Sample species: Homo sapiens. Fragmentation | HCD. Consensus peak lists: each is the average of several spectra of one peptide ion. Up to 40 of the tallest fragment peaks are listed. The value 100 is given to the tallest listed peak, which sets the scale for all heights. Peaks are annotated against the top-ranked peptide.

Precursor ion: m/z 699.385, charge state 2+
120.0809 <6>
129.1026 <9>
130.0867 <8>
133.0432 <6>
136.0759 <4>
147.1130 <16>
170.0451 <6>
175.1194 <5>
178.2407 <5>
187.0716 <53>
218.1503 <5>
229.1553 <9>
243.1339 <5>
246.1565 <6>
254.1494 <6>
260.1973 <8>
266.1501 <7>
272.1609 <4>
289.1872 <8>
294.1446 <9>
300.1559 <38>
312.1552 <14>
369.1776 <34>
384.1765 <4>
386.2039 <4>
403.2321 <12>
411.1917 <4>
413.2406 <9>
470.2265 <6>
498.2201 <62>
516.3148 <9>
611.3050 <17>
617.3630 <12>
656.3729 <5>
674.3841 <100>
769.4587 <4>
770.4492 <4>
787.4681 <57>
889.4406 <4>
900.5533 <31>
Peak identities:
m/z 147.1130: y1+
m/z 218.1503: y2+
m/z 289.1872: y3+
m/z 403.2321: y4+
m/z 516.3148: y5+
m/z 617.3630: y6+
m/z 674.3841: y7+
m/z 787.4681: y8+
m/z 900.5533: y9+
m/z 312.1552: b3+
m/z 369.1776: b4+
m/z 498.2201: b5+
m/z 611.3050: b6+
m/z 129.1026: y1-H2O+
m/z 130.0867: y1-NH3+
m/z 272.1609: y3-NH3+
m/z 386.2039: y4-NH3+
m/z 656.3729: y7-H2O+
m/z 769.4587: y8-H2O+
m/z 770.4492: y8-NH3+
m/z 294.1446: b3-H2O+
m/z 470.2265: a5+
m/z 187.0716: GE internal
m/z 243.1339: EL internal
m/z 300.1559: LGE internal
m/z 413.2406: LGEL internal
Candidates:
* Q[Gln->pyro-Glu]SLGELIGTLNAAK, almost certain, 99%
Elemental formula: C61H104N16O21 | Explained intensity: 87% | Cleavages seen: 11 of 13 | Protein match: Triosephosphate isomerase (TPI1, P60174) | Order not shown by the fragments: Q1-L3